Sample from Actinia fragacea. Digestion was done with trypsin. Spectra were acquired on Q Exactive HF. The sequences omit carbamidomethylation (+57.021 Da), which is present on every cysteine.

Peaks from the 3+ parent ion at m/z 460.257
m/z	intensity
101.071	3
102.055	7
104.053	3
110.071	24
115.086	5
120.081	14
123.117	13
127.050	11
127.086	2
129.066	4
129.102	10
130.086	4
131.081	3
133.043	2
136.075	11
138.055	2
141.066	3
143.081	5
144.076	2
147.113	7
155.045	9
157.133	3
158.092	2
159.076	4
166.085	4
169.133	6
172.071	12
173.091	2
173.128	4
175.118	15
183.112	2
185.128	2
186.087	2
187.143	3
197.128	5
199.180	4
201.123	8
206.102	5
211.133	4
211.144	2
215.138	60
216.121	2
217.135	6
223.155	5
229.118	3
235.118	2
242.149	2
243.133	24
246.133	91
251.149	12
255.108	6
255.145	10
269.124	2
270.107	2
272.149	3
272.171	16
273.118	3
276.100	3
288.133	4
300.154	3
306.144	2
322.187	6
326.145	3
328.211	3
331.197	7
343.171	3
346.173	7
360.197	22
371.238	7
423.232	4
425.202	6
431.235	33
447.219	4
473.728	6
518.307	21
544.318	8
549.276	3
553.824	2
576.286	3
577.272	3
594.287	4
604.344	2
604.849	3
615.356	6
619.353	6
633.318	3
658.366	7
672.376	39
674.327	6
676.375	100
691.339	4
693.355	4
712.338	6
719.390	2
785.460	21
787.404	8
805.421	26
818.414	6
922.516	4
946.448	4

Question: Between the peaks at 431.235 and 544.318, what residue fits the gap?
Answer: Here the gap is 113.083, a match for leucine or isoleucine (L/I) with its residue mass of 113.084.

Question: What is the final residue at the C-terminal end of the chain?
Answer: R, arginine.

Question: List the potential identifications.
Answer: GNTALHIGALAGQR
Conf.: confident

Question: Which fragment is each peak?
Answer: 101.071 (imm. Q), 110.071 (imm. H), 144.076 (a(2)), 155.045 (b(2)-17), 158.092 (y(1)-17), 172.071 (b(2)), 175.118 (y(1)), 216.121 (y(4)^2), 242.149 (internal IGA), 255.108 (b(3)-18), 273.118 (b(3)), 322.187 (internal ALH), 326.145 (b(4)-18), 343.171 (y(3)-17), 360.197 (y(3)), 423.232 (internal TALH), 431.235 (y(4)), 518.307 (y(10)^2), 544.318 (y(5)), 553.824 (y(11)^2), 576.286 (b(6)-18), 577.272 (b(6)-17), 604.344 (y(12)^2), 604.849 (y(12)^2 M+1), 615.356 (y(6)), 672.376 (y(7)), 785.460 (y(8)), 818.414 (b(9)-17), 922.516 (y(9))

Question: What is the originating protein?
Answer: Ankyrin-3-like (LOC116290152, A0A6P8H994, Actinia tenebrosa), residues 78 to 91 (other genes whose proteins hold it: 1).

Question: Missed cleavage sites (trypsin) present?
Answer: No site was missed.

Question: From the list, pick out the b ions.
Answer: b2 and b3.

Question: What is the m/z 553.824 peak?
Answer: The signal at m/z 553.824 corresponds to y(11)^2, namely the last 11 residues (ALHIGALAGQR), charge 2+.